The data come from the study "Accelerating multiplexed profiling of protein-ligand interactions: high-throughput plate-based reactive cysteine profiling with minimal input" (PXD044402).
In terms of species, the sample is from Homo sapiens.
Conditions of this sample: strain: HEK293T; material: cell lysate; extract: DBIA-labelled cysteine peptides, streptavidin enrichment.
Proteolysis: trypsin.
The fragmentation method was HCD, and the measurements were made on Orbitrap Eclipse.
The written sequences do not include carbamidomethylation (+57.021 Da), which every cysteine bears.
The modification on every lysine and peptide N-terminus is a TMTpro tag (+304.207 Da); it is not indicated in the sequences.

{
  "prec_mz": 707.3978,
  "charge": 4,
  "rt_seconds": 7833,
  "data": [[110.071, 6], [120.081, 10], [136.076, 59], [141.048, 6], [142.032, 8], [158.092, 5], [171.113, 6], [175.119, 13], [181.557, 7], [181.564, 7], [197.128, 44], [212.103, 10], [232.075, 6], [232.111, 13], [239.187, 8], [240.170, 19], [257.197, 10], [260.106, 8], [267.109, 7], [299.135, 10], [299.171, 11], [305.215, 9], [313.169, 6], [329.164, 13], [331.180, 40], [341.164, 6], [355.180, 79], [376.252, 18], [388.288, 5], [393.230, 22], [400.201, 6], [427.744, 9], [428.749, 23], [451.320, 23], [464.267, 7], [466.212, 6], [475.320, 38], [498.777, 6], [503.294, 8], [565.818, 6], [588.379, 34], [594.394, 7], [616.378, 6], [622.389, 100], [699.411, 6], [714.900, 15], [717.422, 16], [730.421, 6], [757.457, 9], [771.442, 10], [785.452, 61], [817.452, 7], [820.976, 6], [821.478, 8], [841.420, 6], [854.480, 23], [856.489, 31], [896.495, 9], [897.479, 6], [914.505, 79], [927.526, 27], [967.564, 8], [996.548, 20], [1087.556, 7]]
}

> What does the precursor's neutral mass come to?
2825.562 Da, i.e. (m/z − 1.00728) × 4.

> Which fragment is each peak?
m/z 451.320: y1
m/z 588.379: y2
m/z 717.422: y3
m/z 854.480: y4
m/z 427.744: y4++
m/z 967.564: y5
m/z 565.818: y6++
m/z 714.900: y9++
m/z 771.442: y10++
m/z 820.976: y11++
m/z 376.252: b1
m/z 475.320: b2
m/z 622.389: b3
m/z 785.452: b4
m/z 856.489: b5
m/z 927.526: b6
m/z 1087.556: b7
m/z 699.411: y3-H2O
m/z 594.394: a3
m/z 757.457: a4
m/z 171.113: internal LG
m/z 232.075: internal AC
m/z 232.111: internal CV-CO
m/z 260.106: internal CV
m/z 267.109: internal HE
m/z 299.171: internal GLQ
m/z 110.071: immonium H
m/z 120.081: immonium F
m/z 136.076: immonium Y
m/z 305.215: cleaved tag
m/z 821.478: y11++ isotope

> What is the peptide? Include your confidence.
AVFYAACVVLGLQYLHEHK
Reliability: very strong, 99%

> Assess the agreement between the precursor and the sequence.
Using the theoretical m/z of 707.3960, one obtains an error of +2.6 ppm.

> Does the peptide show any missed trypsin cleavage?
No.